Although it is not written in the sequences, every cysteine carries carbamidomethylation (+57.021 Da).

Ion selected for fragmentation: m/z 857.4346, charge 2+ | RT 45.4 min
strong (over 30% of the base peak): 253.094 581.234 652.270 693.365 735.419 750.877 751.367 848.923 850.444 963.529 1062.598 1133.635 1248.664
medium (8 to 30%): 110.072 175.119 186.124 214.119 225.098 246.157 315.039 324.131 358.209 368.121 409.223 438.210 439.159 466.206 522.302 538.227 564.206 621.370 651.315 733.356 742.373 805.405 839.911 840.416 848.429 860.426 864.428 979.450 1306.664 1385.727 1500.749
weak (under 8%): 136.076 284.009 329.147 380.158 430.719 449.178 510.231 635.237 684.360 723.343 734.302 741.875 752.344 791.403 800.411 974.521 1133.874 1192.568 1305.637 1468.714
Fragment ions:
- 175.119: y1 +R
- 246.157: y2 +A
- 409.223: y3 +Y
- 522.302: y4 +L
- 621.370: y5 +V
- 735.419: y6 +N
- 850.444: y7 +D
- 963.529: y8 +L
- 1062.598: y9 +V
- 1133.635: y10 +A
- 1248.664: y11 +D
- 1385.727: y12 +H
- 693.365: y12++
- 1500.749: y13 +D
- 750.877: y13++
- 800.411: y14++ +V
- 214.119: b2 +NV
- 329.147: b3 +D
- 466.206: b4 +H
- 581.234: b5 +D
- 652.270: b6 +A
- 864.428: b8 +VL
- 979.450: b9 +D
- 1192.568: b11 +NV
- 1305.637: b12 +L
- 1468.714: b13 +Y
- 684.360: y12-H2O++
- 741.875: y13-H2O++
- 791.403: y14-H2O++
- 449.178: b4-NH3
- 564.206: b5-NH3
- 186.124: a2
- 438.210: a4
- 848.429: parent-H2O++
- 848.923: parent-NH3++
- 225.098: int DH-CO
- 253.094: int DH
- 324.131: int HDA
- 368.121: int DHD
- 439.159: int DHDA
- 110.072: H immonium
- 136.076: Y immonium
- 742.373: y13-H2O++ iso1
ID: NVDHDAVLDNVLYAR, probability 99%
Monoisotopic mass: 1712.8482 Da
Precursor mass error: +3.8 ppm
Intensity explained: 82%
Cleavages seen: 14 of 14
Source protein: Meiotic recombination protein DMC1/LIM15 homolog (DMC1, Q14565)
Protein positions: 178-192
Organism: Homo sapiens
Order not fixed by the main ion series: none

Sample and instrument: The sample derives from Homo sapiens. MS/MS fragmentation: HCD.